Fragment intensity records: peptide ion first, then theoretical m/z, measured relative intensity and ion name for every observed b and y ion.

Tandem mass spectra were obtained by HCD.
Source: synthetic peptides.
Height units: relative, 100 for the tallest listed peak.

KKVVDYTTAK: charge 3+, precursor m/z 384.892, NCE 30
129.102,100 <b2^2>
147.113,52 <y1>
210.626,10 <y4^2>
218.150,54 <y2>
228.171,6 <b4^2>
257.197,7 <b2>
285.684,9 <b5^2>
292.158,4 <y5^2>
319.198,84 <y3>
356.266,6 <b3>
420.245,98 <y4>
455.334,8 <b4>
512.787,4 <y9^2>
570.361,17 <b5>
583.309,40 <y5>
698.336,24 <y6>
733.424,4 <b6>
797.404,4 <y7>

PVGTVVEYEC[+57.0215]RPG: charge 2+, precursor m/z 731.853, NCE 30
173.092,5 <y2>
197.128,53 <b2>
254.150,30 <b3>
355.198,40 <b4>
454.266,24 <b5>
489.224,20 <y4>
553.334,14 <b6>
618.266,17 <y5>
645.811,8 <b11^2>
682.377,6 <b7>
781.330,39 <y6>
845.440,1 <b8>
910.372,66 <y7>
974.483,2 <b9>
1009.441,87 <y8>
1108.509,36 <y9>
1209.557,17 <y10>
1266.578,100 <y11>
1365.647,15 <y12>

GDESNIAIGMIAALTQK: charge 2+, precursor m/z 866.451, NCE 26
147.113,2 <y1>
173.056,3 <b2>
275.171,4 <y2>
302.098,4 <b3>
376.219,16 <y3>
389.130,3 <b4>
489.303,9 <y4>
503.173,7 <b5>
560.340,11 <y5>
616.257,27 <b6>
631.377,15 <y6>
687.294,19 <b7>
744.461,11 <y7>
800.378,21 <b8>
875.502,11 <y8>
932.523,100 <y9>
988.440,5 <b10>
1045.607,44 <y10>
1101.525,2 <b11>
1116.645,87 <y11>
1172.562,2 <b12>
1229.729,10 <y12>
1243.599,4 <b13>
1343.771,3 <y13>
1356.683,2 <b14>
1430.804,1 <y14>